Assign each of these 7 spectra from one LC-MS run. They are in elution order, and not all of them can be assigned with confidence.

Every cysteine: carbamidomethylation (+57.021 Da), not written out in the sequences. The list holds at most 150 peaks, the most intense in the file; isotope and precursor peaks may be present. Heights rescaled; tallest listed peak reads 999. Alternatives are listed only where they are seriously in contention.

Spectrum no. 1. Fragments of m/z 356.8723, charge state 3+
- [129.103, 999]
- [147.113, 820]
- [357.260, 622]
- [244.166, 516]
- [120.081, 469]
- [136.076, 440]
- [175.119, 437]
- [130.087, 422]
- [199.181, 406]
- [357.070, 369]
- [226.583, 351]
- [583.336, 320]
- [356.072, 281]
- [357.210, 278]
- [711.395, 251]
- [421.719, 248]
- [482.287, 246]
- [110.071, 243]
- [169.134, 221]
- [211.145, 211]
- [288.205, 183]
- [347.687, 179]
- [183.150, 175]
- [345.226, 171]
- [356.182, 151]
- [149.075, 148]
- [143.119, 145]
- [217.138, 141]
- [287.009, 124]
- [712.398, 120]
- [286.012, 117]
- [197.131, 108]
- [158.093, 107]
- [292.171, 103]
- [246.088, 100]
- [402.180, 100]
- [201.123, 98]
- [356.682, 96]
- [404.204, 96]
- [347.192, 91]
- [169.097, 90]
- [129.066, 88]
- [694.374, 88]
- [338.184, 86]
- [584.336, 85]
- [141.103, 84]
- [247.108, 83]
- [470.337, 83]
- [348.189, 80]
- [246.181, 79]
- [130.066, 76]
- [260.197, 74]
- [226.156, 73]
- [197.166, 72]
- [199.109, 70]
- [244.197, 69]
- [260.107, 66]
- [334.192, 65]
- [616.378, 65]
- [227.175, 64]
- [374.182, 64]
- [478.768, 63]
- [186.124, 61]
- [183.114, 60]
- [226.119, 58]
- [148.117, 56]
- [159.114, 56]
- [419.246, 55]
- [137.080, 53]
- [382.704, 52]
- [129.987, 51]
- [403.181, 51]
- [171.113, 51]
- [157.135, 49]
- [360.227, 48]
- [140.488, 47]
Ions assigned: 175.119 (y1 +R), 288.205 (y2 +I), 345.226 (y3 +G), 482.287 (y4 +H), 583.336 (y5 +T), 292.171 (y5^2), 711.395 (y6 +Q), 421.719 (y7^2 +M), 227.175 (b2 +LL), 158.093 (y1-17), 694.374 (y6-17), 347.192 (y6-18^2), 347.687 (y6-17^2), 199.181 (a2), 110.071 (imm H), 348.189 (y6-17^2 isotope), 584.336 (y5 isotope), 712.398 (y6 isotope)
ID: LLMQTHGIR - 0.99
Calculated monoisotopic mass: 1067.5910 Da; Mass error: +3.8 ppm; Backbone bonds with an ion: 7 of 8; Stretches of unproven order: none

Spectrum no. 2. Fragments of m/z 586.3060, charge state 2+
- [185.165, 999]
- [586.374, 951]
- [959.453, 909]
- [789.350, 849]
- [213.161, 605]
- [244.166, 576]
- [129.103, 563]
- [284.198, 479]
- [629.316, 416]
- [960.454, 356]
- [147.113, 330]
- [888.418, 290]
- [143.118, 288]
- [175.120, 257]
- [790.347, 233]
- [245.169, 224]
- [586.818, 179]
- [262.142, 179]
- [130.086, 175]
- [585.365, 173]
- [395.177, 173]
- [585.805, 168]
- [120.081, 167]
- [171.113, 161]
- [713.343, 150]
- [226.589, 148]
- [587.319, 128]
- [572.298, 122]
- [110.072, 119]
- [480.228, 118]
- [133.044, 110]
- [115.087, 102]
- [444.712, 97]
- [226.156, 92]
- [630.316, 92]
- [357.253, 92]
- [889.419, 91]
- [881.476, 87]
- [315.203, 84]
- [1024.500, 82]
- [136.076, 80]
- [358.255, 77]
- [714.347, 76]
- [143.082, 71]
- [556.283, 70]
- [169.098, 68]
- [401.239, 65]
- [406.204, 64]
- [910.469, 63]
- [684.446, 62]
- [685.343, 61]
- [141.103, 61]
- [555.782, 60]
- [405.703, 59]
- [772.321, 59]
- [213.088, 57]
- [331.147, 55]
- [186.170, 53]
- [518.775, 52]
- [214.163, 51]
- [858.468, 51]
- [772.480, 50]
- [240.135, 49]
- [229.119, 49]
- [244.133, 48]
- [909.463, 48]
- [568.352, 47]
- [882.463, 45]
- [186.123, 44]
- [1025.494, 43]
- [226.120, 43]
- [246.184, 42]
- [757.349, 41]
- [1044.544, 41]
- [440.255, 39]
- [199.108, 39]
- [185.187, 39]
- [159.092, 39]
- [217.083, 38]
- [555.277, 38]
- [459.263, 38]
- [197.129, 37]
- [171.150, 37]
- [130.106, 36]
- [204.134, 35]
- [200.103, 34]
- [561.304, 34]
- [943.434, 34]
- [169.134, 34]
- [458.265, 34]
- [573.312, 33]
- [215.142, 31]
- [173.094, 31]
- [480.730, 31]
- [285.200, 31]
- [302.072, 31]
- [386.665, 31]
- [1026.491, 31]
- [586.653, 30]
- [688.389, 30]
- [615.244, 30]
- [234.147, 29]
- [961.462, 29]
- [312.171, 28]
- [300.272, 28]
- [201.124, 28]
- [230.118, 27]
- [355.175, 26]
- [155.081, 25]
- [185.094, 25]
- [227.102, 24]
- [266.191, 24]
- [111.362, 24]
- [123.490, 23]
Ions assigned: 175.120 (y1 +R), 572.298 (y4 +PYH), 629.316 (y5 +G), 789.350 (y6 +C), 395.177 (y6^2), 888.418 (y7 +V), 444.712 (y7^2), 959.453 (y8 +A), 480.228 (y8^2), 213.161 (b2 +LV), 284.198 (b3 +A), 772.321 (y6-17), 386.665 (y6-17^2), 266.191 (b3-18), 185.165 (a2), 143.118 (int(VA-28)), 155.081 (int(GP)), 171.113 (int(VA)), 331.147 (int(AVC)), 110.072 (imm H), 133.044 (imm C(cam)), 136.076 (imm Y), 186.170 (a2 isotope), 214.163 (b2 isotope), 285.200 (b3 isotope), 480.730 (y8^2 isotope), 630.316 (y5 isotope), 790.347 (y6 isotope), 889.419 (y7 isotope), 960.454 (y8 isotope), 961.462 (y8 2nd isotope)
ID: LVAVCGPYHR - 0.99
Calculated monoisotopic mass: 1170.5968 Da; Mass error: +0.6 ppm; Backbone bonds with an ion: 6 of 9; Stretches of unproven order: L1-V2, P7-H9

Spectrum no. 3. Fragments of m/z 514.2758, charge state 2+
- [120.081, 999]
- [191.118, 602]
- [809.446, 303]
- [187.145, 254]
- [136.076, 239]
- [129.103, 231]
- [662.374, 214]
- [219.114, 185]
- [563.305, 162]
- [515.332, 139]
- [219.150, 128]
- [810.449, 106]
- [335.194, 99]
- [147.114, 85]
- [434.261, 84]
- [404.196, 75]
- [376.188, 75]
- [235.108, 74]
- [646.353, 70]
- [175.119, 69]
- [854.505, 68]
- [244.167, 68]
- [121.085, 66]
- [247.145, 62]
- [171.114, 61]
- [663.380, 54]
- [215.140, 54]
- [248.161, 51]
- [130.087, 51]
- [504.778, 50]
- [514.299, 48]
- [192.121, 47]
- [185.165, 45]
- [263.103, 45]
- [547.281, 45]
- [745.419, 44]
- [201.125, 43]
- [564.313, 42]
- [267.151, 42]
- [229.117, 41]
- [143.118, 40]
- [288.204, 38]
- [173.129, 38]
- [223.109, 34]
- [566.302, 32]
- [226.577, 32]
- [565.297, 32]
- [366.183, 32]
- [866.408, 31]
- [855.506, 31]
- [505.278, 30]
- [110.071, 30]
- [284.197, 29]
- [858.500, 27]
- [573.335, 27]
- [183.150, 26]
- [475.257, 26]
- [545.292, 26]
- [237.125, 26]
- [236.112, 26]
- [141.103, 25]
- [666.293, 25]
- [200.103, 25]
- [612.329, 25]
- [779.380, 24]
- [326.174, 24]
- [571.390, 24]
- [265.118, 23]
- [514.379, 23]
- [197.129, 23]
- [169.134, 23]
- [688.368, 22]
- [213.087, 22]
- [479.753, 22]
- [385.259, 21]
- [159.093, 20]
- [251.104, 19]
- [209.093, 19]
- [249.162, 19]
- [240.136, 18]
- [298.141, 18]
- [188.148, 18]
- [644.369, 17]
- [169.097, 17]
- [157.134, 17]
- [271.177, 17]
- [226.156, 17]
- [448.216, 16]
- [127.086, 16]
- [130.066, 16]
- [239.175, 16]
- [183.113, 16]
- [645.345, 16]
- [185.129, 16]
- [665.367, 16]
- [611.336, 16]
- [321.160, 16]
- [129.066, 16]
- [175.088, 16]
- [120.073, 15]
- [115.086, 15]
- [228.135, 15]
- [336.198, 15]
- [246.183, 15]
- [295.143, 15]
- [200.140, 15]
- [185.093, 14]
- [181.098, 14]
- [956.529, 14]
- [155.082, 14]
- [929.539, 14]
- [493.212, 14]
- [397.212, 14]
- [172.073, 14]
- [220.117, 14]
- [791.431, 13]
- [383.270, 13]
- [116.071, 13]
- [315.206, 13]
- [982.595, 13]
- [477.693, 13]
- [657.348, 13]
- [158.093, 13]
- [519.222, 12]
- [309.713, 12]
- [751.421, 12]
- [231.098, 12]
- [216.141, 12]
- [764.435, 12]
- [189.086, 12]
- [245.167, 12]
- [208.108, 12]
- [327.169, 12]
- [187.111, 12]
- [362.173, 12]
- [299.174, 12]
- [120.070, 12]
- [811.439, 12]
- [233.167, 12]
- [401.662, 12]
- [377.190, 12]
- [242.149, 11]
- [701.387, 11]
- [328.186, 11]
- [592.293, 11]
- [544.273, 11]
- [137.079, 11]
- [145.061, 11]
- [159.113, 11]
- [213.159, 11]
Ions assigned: 147.114 (y1 +K), 248.161 (y2 +T), 335.194 (y3 +S), 434.261 (y4 +V), 563.305 (y5 +E), 662.374 (y6 +V), 809.446 (y7 +F), 219.114 (b2 +AF), 366.183 (b3 +F), 129.103 (y1-18), 130.087 (y1-17), 545.292 (y5-18), 644.369 (y6-18), 645.345 (y6-17), 791.431 (y7-18), 191.118 (a2), 189.086 (int(ST)), 201.125 (int(VE-28)), 219.150 (int(FV-28)), 229.117 (int(VE)), 247.145 (int(FV)), 267.151 (int(FF-28)), 295.143 (int(FF)), 328.186 (int(VEV)), 376.188 (int(FVE)), 475.257 (int(FVEV)), 120.081 (imm F), 121.085 (imm F isotope), 192.121 (a2 isotope), 220.117 (b2 isotope), 249.162 (y2 isotope), 336.198 (y3 isotope), 377.190 (int(FVE) isotope), 564.313 (y5 isotope), 663.380 (y6 isotope), 810.449 (y7 isotope)
ID: AFFVEVSTK - 0.99
Calculated monoisotopic mass: 1026.5386 Da; Mass error: -1.5 ppm; Backbone bonds with an ion: 7 of 8; Stretches of unproven order: A1-F2
Likely interfering peptide: YSLFDPCK (2+), giving 251.104 (b2), 404.196 (y3), 519.222 (y4), 666.293 (y5), 779.380 (y6), 866.408 (y7)

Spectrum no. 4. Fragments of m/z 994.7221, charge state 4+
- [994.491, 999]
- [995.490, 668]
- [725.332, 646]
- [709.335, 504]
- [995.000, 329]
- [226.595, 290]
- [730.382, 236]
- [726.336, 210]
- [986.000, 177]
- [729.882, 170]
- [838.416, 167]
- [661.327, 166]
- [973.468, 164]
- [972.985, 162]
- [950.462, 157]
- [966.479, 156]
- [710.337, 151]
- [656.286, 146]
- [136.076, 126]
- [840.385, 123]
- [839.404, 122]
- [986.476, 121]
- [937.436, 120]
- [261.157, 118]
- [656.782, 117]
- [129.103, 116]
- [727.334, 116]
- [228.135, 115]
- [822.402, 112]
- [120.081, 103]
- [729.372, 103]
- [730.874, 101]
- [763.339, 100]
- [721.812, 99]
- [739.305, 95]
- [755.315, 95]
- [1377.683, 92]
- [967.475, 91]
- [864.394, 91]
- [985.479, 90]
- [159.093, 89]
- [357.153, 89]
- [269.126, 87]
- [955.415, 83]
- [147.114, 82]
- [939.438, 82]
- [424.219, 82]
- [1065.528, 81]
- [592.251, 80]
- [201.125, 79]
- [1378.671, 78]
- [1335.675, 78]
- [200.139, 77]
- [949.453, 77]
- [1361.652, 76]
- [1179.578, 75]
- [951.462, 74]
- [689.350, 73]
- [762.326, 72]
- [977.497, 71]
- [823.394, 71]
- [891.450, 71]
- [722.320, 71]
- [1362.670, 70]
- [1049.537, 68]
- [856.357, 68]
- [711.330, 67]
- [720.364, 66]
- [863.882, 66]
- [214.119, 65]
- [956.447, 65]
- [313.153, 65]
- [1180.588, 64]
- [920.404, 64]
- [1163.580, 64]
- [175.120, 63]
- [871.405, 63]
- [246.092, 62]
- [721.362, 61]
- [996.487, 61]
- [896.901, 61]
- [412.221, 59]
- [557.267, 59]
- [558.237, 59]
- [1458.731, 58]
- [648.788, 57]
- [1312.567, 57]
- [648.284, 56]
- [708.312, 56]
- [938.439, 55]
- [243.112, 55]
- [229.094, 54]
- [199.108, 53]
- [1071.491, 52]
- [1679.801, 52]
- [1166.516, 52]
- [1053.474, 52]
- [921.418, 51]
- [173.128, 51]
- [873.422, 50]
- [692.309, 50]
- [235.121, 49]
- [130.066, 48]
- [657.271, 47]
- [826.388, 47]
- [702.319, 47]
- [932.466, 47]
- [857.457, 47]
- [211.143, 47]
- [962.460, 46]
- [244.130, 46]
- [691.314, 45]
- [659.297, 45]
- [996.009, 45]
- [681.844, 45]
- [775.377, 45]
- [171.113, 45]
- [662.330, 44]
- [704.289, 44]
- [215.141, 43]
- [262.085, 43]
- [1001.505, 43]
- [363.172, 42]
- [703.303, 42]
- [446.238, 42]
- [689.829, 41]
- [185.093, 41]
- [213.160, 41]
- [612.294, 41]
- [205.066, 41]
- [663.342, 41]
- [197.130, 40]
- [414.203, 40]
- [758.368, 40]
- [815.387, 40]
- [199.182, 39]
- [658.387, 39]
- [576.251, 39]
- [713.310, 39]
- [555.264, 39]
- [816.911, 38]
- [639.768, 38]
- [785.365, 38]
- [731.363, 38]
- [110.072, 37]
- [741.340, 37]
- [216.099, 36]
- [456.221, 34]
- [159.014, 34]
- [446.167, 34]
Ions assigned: 147.114 (y1 +K), 261.157 (y2 +N), 424.219 (y3 +Y), 725.332 (y6 +PGM[Oxidation]), 363.172 (y6^2), 838.416 (y7 +L), 966.479 (y8 +Q), 1065.528 (y9 +V), 1179.578 (y10 +N), 1377.683 (y12 +PT), 689.350 (y12^2), 839.404 (y15^2 +ADN), 246.092 (b3 +MGG), 576.251 (b6 +TTQ), 739.305 (b7 +Y), 939.438 (b9 +TV), 1053.474 (b10 +N), 129.103 (y1-18), 244.130 (y2-17), 708.312 (y6-17), 949.453 (y8-17), 558.237 (b6-18), 216.099 (int(GGT)), 313.153 (int(NPT)), 357.153 (int(NNQ)), 412.221 (int(PTNV)), 414.203 (int(NIAD)), 456.221 (int(VNNQ)), 136.076 (imm Y), 726.336 (y6 isotope), 727.334 (y6 2nd isotope), 967.475 (y8 isotope), 1180.588 (y10 isotope)
ID: MGGTTQYTVNNQM[Oxidation]VNATLMNIADNPTNVQLPGM[Oxidation]YNK - 0.70; else M[Oxidation]GGTTQYTVNNQMVNATLMNIADNPTNVQLPGM[Oxidation]YNK - 0.15

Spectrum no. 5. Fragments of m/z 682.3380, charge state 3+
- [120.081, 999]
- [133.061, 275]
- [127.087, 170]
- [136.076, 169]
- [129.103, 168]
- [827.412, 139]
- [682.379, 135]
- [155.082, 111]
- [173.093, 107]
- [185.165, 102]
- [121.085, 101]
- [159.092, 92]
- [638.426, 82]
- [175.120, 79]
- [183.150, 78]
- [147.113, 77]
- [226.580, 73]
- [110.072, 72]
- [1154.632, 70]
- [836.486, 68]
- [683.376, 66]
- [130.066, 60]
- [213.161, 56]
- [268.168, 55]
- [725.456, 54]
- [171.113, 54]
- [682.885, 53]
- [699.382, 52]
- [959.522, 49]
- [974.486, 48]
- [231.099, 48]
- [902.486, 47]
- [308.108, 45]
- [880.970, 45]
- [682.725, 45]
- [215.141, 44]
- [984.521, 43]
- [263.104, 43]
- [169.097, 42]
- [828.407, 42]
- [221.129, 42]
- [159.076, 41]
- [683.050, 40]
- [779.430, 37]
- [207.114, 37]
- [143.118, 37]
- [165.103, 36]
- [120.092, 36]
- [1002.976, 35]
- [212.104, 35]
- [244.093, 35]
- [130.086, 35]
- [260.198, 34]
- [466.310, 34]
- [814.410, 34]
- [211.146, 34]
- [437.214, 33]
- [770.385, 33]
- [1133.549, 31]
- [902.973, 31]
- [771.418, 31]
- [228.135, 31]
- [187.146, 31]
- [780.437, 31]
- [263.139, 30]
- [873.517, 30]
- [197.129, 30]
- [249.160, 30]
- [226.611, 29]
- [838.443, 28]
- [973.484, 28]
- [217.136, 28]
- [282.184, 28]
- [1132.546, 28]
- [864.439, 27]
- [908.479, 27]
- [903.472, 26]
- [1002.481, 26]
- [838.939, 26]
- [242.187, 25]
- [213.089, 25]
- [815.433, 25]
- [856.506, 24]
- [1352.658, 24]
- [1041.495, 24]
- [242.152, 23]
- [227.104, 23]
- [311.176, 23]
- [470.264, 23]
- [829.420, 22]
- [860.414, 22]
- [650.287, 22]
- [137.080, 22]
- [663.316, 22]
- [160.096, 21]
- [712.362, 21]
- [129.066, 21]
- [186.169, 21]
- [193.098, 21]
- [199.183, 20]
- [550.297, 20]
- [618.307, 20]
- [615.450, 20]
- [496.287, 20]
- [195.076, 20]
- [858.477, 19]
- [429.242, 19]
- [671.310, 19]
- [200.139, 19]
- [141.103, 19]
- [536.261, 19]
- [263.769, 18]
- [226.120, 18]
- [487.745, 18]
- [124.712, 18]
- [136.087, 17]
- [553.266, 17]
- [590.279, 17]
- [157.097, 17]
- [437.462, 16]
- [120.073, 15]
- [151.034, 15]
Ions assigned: 175.120 (y1 +R), 437.214 (y3 +FD), 550.297 (y4 +L), 770.385 (y6 +GY), 827.412 (y7 +G), 974.486 (y8 +F), 487.745 (y8^2), 1132.546 (y10 +AS), 860.414 (y16^2), 973.484 (y18^2 +IL), 213.161 (b2 +VI), 814.410 (b8), 984.521 (b10 +VA), 185.165 (a2), 228.135 (int(GVA)), 120.081 (imm F), 136.076 (imm Y), 121.085 (imm F isotope), 137.080 (imm Y isotope), 186.169 (a2 isotope), 1133.549 (y10 isotope)
ID: VILDVGCGVASFGGYLFDR - 0.90
Calculated monoisotopic mass: 2044.0088 Da; Mass error: -8.1 ppm; Backbone bonds with an ion: 12 of 18; Stretches of unproven order: D4-G8, G14-Y15, F17-D18

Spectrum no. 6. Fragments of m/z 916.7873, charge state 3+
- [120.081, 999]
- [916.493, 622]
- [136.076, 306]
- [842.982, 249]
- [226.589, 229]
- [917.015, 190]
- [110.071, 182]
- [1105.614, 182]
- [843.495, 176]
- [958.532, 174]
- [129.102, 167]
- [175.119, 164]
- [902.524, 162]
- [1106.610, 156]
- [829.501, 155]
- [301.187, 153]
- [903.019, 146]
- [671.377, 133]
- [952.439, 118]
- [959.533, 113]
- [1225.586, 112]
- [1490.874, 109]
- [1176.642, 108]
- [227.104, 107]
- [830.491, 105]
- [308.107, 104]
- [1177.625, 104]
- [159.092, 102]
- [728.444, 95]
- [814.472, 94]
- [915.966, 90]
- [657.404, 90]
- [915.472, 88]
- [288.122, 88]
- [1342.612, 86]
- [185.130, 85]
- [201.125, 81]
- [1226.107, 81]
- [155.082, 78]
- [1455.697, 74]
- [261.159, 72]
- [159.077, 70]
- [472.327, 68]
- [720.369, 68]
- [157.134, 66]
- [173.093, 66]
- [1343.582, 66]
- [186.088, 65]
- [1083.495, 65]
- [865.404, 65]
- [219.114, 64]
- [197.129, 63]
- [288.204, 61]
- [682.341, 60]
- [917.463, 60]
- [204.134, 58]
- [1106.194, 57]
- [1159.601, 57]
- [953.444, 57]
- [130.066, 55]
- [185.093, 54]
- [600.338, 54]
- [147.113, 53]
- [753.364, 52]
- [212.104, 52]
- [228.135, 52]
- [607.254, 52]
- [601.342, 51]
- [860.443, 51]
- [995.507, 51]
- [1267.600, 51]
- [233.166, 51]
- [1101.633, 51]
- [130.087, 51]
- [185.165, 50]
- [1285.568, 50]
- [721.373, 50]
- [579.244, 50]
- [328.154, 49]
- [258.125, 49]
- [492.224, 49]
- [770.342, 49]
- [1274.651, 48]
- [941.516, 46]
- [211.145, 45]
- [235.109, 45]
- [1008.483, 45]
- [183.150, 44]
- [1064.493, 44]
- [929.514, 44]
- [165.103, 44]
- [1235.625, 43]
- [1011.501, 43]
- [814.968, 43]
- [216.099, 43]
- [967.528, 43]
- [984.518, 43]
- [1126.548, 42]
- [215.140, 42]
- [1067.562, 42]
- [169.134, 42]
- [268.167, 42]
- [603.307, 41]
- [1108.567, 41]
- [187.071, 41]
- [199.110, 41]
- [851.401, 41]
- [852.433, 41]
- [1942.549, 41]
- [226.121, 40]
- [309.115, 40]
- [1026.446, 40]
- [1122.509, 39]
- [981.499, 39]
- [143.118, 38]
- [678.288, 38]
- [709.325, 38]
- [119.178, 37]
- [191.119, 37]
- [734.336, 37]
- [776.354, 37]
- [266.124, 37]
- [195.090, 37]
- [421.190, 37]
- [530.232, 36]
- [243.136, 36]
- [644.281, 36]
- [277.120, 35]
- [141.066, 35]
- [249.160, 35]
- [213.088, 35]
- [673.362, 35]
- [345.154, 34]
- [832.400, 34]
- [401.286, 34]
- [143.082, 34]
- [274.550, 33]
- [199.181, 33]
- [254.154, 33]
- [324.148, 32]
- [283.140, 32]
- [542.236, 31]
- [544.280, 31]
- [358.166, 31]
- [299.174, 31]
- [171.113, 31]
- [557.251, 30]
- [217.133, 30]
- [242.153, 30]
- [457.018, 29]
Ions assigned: 175.119 (y1 +R), 288.204 (y2 +L), 709.325 (y5 +TCC), 865.404 (y7 +GV), 952.439 (y8 +S), 1083.495 (y9 +M), 542.236 (y9^2), 1342.612 (y12 +SAT), 1455.697 (y13 +I), 1126.548 (y20^2), 1225.586 (y22^2 +PT), 185.130 (b2 +LA), 299.174 (b3 +N), 1011.501 (b20-18^2), 157.134 (a2), 283.140 (int(ANP)), 110.071 (imm H), 120.081 (imm F), 953.444 (y8 isotope)
ID: LANPTFGDLNHLISATMSGVTCCLR - 0.90
Calculated monoisotopic mass: 2747.3193 Da; Mass error: +7.5 ppm; Backbone bonds with an ion: 11 of 24; Stretches of unproven order: L1-A2, P4-T5, F6-L12, S14-T16, G19-V20, T21-C23

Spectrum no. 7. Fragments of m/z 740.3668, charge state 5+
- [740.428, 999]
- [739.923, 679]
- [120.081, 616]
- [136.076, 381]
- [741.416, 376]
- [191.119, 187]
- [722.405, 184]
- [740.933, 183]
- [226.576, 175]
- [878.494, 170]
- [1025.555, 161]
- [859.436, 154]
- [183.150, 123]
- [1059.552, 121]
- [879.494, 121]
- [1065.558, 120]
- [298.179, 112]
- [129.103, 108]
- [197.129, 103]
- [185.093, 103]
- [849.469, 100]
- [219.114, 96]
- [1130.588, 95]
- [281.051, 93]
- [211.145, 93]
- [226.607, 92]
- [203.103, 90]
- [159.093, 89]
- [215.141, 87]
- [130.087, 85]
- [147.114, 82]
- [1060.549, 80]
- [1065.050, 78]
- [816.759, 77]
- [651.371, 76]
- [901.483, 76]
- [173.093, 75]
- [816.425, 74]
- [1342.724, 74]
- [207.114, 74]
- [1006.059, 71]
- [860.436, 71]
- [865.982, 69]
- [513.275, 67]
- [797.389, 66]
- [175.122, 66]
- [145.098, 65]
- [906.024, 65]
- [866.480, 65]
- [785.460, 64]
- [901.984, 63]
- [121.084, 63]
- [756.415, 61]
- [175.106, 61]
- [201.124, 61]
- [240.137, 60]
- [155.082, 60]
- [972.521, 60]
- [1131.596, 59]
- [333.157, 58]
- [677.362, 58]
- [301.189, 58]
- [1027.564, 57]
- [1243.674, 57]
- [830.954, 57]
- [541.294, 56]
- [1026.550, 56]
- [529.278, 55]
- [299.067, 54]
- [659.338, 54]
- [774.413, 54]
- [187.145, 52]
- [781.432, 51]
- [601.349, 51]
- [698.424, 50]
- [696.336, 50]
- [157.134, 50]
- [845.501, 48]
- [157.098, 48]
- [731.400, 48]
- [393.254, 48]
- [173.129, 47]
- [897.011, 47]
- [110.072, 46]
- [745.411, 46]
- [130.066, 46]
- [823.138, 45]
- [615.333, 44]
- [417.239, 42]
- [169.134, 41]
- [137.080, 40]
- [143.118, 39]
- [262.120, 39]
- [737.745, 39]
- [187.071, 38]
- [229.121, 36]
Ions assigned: 175.122 (y1 +R), 651.371 (y5), 722.405 (y6 +A), 878.494 (y8 +GV), 1025.555 (y9 +F), 513.275 (y9^2), 677.362 (y12^2 +SQI), 1065.050 (y18^2), 219.114 (b2 +AF), 333.157 (b3 +N), 191.119 (a2), 120.081 (imm F), 136.076 (imm Y), 159.093 (imm W), 121.084 (imm F isotope), 137.080 (imm Y isotope), 879.494 (y8 isotope), 1026.550 (y9 isotope), 1065.558 (y18^2 isotope)
ID: AFNPTQAEETYSMVTANRFWSQIFGVAFSNKR - 0.90
Calculated monoisotopic mass: 3696.7784 Da; Mass error: +5.2 ppm; Backbone bonds with an ion: 9 of 31; Stretches of unproven order: A1-F2, P4-V14, T15-W20, S21-I23, G25-V26, F28-K31

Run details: Species sampled: Arabidopsis thaliana. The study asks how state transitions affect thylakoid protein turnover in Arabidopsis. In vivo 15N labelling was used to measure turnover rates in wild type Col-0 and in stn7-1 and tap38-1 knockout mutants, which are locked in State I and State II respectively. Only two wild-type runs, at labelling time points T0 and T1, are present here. The proteins underwent trypsin digestion. Mass spectrometer: Orbitrap Exploris 240. Fragmentation method: HCD.